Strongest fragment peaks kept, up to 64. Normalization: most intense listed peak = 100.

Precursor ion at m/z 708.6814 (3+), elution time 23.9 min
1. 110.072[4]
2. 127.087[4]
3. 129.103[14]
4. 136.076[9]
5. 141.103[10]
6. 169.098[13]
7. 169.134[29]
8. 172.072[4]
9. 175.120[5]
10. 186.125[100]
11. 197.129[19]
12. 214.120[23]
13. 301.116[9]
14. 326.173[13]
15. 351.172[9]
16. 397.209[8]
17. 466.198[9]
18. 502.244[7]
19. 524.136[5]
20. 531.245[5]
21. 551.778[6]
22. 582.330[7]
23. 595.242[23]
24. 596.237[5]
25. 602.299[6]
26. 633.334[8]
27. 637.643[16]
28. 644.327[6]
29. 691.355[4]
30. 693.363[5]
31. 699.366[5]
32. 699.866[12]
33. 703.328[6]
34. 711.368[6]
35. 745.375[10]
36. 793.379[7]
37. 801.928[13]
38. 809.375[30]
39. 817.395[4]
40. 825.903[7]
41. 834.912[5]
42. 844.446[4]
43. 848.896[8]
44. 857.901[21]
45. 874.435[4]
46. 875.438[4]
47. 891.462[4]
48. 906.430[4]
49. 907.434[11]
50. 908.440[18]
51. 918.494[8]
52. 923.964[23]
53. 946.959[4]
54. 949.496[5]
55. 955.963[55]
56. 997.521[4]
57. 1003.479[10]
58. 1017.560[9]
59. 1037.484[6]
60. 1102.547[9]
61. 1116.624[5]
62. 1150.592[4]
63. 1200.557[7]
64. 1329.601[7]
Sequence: NVPVEAGKEYEVTIEDM(ox)GK [very high]
PTMs: oxidation on M17
Calculated mass: 2123.0093 Da
Explained intensity: 71%
Backbone bonds with an ion: 12 of 18
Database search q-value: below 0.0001
Organism: Methanococcus maripaludis
Measured neutral mass: 2123.022 Da
Annotated peaks:
- 351.172: y3
- 466.198: y4
- 595.242: y5
- 809.375: y7
- 908.440: y8
- 1037.484: y9
- 1200.557: y10
- 1329.601: y11
- 793.379: y14(2+)
- 857.901: y15(2+)
- 907.434: y16(2+)
- 955.963: y17(2+)
- 637.643: y17(3+)
- 214.120: b2
- 129.103: y1-H2O
- 531.245: y5-CH4SO
- 644.327: y6-CH4SO
- 745.375: y7-CH4SO
- 844.446: y8-CH4SO
- 825.903: y15-CH4SO(2+)
- 848.896: y15-H2O(2+)
- 875.438: y16-CH4SO(2+)
- 923.964: y17-CH4SO(2+)
- 946.959: y17-H2O(2+)
- 186.125: a2
- 169.134: int(VP-CO)
- 197.129: int(VP)
- 326.173: int(PVE)
- 397.209: int(PVEA)
- 582.330: int(PVEAGK)
- 136.076: immonium Y

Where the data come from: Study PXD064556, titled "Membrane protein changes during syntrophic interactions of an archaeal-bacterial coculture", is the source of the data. Species in the dataset: Nitratidesulfovibrio vulgaris str. Hildenborough and Methanococcus maripaludis S2. Experimental condition: material: whole cells; medium: CCMA medium, anaerobic, 37 °C; time: stationary phase. Proteolytic enzyme: trypsin. MS instrument: Orbitrap Exploris 480 | fragmentation: HCD.